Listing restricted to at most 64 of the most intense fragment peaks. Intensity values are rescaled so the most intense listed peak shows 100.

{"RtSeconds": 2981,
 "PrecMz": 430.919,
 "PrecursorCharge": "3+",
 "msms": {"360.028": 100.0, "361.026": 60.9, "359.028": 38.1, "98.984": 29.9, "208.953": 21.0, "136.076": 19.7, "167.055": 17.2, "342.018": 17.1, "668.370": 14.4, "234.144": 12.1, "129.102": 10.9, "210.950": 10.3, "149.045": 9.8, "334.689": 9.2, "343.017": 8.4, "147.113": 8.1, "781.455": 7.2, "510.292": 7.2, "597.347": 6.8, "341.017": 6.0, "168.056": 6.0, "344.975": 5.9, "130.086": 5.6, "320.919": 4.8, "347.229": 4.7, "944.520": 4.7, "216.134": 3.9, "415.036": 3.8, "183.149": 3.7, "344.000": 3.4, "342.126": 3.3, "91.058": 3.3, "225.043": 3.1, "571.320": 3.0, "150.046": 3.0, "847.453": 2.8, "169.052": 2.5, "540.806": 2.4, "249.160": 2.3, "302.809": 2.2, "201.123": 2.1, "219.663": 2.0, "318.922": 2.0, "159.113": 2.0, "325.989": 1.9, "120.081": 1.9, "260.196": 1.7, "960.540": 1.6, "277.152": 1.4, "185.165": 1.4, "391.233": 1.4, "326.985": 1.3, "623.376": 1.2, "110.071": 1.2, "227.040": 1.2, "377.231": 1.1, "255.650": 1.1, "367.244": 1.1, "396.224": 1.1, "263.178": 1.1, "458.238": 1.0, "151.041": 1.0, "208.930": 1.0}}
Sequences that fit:
  PIRVSDIYLSK | almost certain, 99%
Bond coverage: 8 of 10
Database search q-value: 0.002
Source protein: HECT domain E3 ubiquitin protein ligase 4 (Hectd4, E9Q2E4)
Residues: 3696-3706
Protein's organism: Mus musculus
Stretches of unproven order: V4-D6
Fragment assignments:
147.113	y1
234.144	y2
347.229	y3
510.292	y4
255.650	y4++
623.376	y5
540.806	y9++
597.347	y10++
367.244	b3
668.370	b6
334.689	b6++
781.455	b7
391.233	b7++
944.520	b8
129.102	y1-H2O
130.086	y1-NH3
216.134	y2-H2O
183.149	a2
458.238	internal RVSD
136.076	Y immonium

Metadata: The origin of the sample is Mus musculus. Sample details: strain: NRAS-mutated mouse melanoma cells; material: cultured melanoma cells; medium: HAM F-12 with 10% fetal bovine serum; extract: anti-ARAF immunoprecipitation, on-bead tryptic digest. The digesting enzyme was trypsin. Acquisition details: instrument Q Exactive HF-X, fragmentation HCD.